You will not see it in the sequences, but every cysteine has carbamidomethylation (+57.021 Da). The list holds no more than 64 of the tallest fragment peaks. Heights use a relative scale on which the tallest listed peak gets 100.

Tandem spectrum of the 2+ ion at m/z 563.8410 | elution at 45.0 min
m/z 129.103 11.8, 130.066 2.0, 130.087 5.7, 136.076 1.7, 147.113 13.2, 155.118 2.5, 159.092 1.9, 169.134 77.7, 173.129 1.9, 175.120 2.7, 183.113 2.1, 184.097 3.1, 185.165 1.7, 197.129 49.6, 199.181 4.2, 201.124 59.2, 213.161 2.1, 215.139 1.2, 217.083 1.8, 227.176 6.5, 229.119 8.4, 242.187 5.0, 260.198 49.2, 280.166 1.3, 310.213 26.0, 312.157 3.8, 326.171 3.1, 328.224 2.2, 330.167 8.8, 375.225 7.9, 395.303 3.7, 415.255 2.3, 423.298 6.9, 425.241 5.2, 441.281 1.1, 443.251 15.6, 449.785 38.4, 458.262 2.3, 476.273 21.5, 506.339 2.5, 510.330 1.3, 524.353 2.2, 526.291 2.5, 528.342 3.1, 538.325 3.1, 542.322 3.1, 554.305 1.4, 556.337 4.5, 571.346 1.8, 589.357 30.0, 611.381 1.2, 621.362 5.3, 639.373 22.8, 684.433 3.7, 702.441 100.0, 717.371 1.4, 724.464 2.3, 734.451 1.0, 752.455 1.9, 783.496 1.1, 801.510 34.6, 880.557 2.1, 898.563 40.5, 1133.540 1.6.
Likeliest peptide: DLPVLLTDLK [secure]
Mods: none; Calculated mass: 1125.6645 Da; Bonds covered: 8 of 9; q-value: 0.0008; Protein match: Aldehyde dehydrogenase 1A1 (ALDH1A1, P00352); Organism: Homo sapiens; Measured neutral mass: 1125.667 Da; Residues the ladder does not order: D1-L2
Assigned peaks:
129.103 y(1)-H2O
130.087 y(1)-NH3
147.113 y(1)
169.134 internal-PV-CO
185.165 internal-VL-CO
197.129 internal-PV
199.181 internal-LL-CO
201.124 a(2)
213.161 internal-VL
215.139 internal-LT
217.083 internal-TD
227.176 internal-LL
229.119 b(2)
242.187 y(2)-H2O
260.198 y(2)
310.213 internal-LPV
312.157 internal-LTD-H2O
326.171 b(3)
328.224 internal-LLT
330.167 internal-LTD
375.225 y(3)
423.298 internal-LPVL
425.241 b(4)
443.251 internal-LLTD
449.785 y(8)++
458.262 y(4)-H2O
476.273 y(4)
510.330 a(5)
538.325 b(5)
571.346 y(5)-H2O
589.357 y(5)
639.373 internal-PVLLTD
684.433 y(6)-H2O
702.441 y(6)
724.464 a(7)
734.451 b(7)-H2O
752.455 b(7)
783.496 y(7)-H2O
801.510 y(7)
880.557 y(8)-H2O
898.563 y(8)

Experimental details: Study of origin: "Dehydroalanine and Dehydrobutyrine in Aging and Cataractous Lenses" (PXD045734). Species: Homo sapiens. The proteins underwent trypsin digestion. The spectra come from Q Exactive, and fragmentation was by HCD.